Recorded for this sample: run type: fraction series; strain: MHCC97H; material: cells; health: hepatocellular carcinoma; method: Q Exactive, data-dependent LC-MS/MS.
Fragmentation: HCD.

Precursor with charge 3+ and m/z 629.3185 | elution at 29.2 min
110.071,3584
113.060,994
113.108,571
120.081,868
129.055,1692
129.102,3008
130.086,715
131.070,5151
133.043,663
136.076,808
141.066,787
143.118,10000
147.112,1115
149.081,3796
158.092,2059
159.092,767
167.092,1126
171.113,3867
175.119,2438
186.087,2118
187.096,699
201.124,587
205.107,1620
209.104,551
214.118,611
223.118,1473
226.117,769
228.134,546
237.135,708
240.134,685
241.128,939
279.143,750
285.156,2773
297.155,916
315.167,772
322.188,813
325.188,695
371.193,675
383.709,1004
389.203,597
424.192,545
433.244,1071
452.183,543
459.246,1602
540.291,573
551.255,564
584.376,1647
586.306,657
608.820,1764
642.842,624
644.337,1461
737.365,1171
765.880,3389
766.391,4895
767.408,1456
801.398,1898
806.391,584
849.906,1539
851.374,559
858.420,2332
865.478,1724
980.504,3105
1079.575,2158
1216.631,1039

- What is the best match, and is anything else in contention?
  {"AVNAGGEAHVDVHGIHFR": "confident"}

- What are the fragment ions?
  y1 +R	175.119
y2 +F	322.188
y3 +H	459.246
y6 2+ +HGI	383.709
y7 +V	865.478
y7 2+	433.244
y8 +D	980.504
y9 +V	1079.575
y9 2+	540.291
y10 +H	1216.631
y10 2+	608.820
y11 2+ +A	644.337
y13 2+ +GE	737.365
y14 2+ +G	765.880
y15 2+ +A	801.398
y16 2+ +N	858.420
b2 +AV	171.113
b3 +N	285.156
y1-NH3	158.092
y16-NH3 2+	849.906
a2	143.118
internal NA	186.087
internal AH	209.104
internal VN	214.118
internal HV	237.135
imm. H	110.071
imm. F	120.081

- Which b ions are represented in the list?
  b2 and b3.

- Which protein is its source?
  Malectin (MLEC, Q14165), residues 51 to 68.